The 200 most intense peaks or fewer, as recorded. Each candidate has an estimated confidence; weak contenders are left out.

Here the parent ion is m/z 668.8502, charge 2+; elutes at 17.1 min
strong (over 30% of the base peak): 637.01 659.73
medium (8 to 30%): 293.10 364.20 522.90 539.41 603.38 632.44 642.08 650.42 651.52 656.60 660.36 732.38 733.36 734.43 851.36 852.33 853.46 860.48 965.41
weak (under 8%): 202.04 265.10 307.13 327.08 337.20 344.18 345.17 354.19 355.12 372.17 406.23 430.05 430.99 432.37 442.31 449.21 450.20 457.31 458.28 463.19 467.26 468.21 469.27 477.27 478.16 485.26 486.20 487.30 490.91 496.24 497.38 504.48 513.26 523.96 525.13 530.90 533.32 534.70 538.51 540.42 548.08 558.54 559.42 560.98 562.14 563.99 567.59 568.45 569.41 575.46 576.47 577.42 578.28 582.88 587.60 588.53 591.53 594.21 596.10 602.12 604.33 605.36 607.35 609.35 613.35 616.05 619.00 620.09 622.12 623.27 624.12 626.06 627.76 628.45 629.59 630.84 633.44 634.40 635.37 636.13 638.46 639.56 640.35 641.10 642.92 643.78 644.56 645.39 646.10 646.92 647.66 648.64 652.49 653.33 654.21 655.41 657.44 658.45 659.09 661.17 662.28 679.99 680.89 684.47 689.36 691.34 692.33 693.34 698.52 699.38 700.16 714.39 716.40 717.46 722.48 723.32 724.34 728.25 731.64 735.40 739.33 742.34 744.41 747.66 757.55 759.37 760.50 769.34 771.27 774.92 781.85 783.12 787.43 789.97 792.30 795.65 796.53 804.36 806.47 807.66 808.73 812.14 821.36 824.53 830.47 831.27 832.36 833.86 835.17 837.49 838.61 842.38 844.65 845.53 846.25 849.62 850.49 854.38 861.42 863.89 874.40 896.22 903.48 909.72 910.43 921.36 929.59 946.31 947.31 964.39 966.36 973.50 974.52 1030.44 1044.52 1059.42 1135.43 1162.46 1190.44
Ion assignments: 603.38 y5, 732.38 y6 +E, 860.48 y7 +K, 522.90 y9++ +AL, 293.10 b2 +YE, 364.20 b3 +A, 477.27 b4 +L, 734.43 b6 +KE, 714.39 y6-H2O, 716.40 b6-H2O, 265.10 a2, 659.73 precursor-H2O++, 478.16 b4 isotope, 604.33 y5 isotope, 733.36 y6 isotope, 735.40 b6 isotope, 861.42 y7 isotope
Candidate peptides:
1. YEALKEPM(+15.99)IAR 0.99
Molecular formula: C59H97N15O18S
Theoretical neutral mass: 1335.6857 Da
Precursor mass error: +0.1 ppm
Matched intensity: 22%
Bonds covered: 5 of 10
Protein's organism: Equus caballus

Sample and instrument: The sample derives from Equus caballus. The peptides result from digestion with trypsin. Spectra were acquired on Orbitrap Fusion. Fragments were measured at unit resolution, so match them within 0.5 m/z.